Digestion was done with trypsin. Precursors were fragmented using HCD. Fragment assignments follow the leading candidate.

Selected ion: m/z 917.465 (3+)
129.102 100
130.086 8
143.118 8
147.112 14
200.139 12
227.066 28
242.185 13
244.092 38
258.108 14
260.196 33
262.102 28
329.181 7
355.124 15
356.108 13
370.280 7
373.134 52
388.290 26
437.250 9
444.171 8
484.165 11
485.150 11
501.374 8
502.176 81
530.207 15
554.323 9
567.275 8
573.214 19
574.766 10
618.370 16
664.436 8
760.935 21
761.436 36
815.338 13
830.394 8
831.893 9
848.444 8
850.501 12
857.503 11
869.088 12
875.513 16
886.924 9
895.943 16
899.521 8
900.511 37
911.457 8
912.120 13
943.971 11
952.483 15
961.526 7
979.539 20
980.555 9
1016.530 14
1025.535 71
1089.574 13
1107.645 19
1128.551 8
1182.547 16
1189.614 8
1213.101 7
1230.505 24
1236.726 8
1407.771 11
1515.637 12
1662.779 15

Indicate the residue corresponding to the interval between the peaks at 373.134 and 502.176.
Gap of 129.042 observed, consistent with residue mass 129.043 for glutamate (E).

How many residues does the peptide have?
Peptide length = 24 residues.

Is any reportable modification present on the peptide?
Yes, as follows: acetylation on the N-terminus.

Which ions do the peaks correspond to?
147.112	y1 +K
260.196	y2 +L
388.290	y3 +K
501.374	y4 +I
664.436	y5 +Y
850.501	y7 +GE
979.539	y8 +E
1107.645	y9 +K
554.323	y9++
618.370	y10++ +K
1407.771	y12 +GD
760.935	y13++ +L
1025.535	y18++
1089.574	y19++ +K
1189.614	y21++ +EA
373.134	b3 +[Acetyl]-SDQ
502.176	b4 +E
573.214	b5 +A
1230.505	b11
1515.637	b14 +LGD
129.102	y1-H2O
130.086	y1-NH3
242.185	y2-H2O
370.280	y3-H2O
961.526	y8-H2O
1016.530	y18-H2O++
227.066	b2-H2O
355.124	b3-H2O
356.108	b3-NH3
484.165	b4-H2O
485.150	b4-NH3
911.457	precursor-H2O+++
200.139	int(AK)
244.092	int(DQ)
258.108	int(QE)
329.181	int(EAK)
444.171	int(DQEA)
530.207	int(PSTED)
761.436	y13++ isotope

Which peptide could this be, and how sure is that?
{"[Acetyl]-SDQEAKPSTEDLGDKKEGEYIKLK": 0.99}

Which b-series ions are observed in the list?
b3, b4, b5, b11 and b14.